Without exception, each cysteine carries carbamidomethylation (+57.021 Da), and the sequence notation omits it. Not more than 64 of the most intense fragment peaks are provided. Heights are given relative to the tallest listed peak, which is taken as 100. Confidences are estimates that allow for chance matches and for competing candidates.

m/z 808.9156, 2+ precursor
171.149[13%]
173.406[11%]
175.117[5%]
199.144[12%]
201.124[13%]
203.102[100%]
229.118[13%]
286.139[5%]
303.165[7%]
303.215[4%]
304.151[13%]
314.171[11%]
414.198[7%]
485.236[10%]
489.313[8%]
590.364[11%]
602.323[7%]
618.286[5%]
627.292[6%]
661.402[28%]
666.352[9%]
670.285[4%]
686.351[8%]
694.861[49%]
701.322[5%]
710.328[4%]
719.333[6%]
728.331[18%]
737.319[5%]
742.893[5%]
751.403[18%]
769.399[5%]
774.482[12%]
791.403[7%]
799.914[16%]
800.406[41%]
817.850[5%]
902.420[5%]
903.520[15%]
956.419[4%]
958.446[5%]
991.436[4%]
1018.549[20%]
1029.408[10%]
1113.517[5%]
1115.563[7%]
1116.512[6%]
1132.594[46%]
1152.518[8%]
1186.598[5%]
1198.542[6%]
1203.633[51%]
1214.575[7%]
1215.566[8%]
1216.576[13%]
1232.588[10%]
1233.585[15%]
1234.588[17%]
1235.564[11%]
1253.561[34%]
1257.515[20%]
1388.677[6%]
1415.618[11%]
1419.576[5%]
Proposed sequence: DLGQANDEIATSVKR
Match probability: 99%
Runners-up: -
Molecular formula: C66H113N21O26
Explained intensity: 51%
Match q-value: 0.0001
Source protein: Inorganic pyrophosphatase (ppa, A0A0D8FST2)
Protein positions: 143-157
Observed mass: 1615.817 Da
Order not shown by the fragments: none
Peaks accounted for:
m/z 175.117: y1
m/z 303.215: y2
m/z 489.313: y4
m/z 590.364: y5
m/z 661.402: y6
m/z 774.482: y7
m/z 903.520: y8
m/z 1018.549: y9
m/z 1132.594: y10
m/z 1203.633: y11
m/z 602.323: y11(2+)
m/z 666.352: y12(2+)
m/z 694.861: y13(2+)
m/z 751.403: y14(2+)
m/z 229.118: b2
m/z 286.139: b3
m/z 414.198: b4
m/z 485.236: b5
m/z 956.419: b9
m/z 1215.566: b12
m/z 1115.563: y10-NH3
m/z 1186.598: y11-NH3
m/z 686.351: y13-NH3(2+)
m/z 742.893: y14-NH3(2+)
m/z 1198.542: b12-NH3
m/z 201.124: a2
m/z 799.914: p-H2O(2+)
m/z 800.406: p-NH3(2+)
m/z 314.171: internal-EIA

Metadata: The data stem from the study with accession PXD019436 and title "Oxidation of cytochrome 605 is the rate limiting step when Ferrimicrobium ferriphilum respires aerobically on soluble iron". The sample analysed here came from Ferrimicrobium acidiphilum DSM 19497. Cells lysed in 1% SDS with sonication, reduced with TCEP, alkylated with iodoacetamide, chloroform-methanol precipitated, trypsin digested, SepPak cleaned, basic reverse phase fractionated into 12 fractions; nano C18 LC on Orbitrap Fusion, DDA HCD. Experimental condition: strain: DSM 19497; material: cells. Digested with trypsin. Tandem mass spectra were obtained on Orbitrap Fusion by means of HCD fragmentation.